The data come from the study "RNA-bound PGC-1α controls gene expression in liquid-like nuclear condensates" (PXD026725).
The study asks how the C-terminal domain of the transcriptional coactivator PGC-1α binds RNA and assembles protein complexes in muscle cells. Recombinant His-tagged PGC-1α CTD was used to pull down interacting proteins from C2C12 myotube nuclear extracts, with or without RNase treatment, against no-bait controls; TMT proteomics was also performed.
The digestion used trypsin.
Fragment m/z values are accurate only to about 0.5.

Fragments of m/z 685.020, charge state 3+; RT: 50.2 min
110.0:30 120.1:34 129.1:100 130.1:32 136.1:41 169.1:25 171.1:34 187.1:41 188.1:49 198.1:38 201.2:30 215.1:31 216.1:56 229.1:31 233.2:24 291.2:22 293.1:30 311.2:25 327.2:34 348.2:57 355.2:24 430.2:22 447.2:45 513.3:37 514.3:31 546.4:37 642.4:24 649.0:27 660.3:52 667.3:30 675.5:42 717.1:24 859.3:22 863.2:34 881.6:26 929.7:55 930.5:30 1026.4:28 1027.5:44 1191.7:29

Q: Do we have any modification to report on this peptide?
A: No modification to report.

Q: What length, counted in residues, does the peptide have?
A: It has 20 residues.

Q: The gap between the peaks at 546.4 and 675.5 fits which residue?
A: Gap 129.1: glutamate (E), residue mass 129.0.

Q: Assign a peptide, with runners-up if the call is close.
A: NTIYEIKDGSGSIEVVGSGK - near certain

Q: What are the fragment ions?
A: 291.2 (y3), 348.2 (y4), 447.2 (y5), 546.4 (y6), 675.5 (y7), 1191.7 (y13), 660.3 (y14++), 717.1 (y15++), 863.2 (y17++), 216.1 (b2), 129.1 (y1-H2O), 430.2 (y5-NH3), 198.1 (b2-H2O), 311.2 (b3-H2O), 188.1 (a2), 136.1 (imm Y)

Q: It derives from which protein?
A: Interferon-activable protein 204 (Ifi204, P0DOV2), residues 355 to 374.

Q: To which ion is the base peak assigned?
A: At m/z 129.1: y1-H2O, corresponding to the last residue (K), charge 1+ after loss of water.

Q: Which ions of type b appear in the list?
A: b2.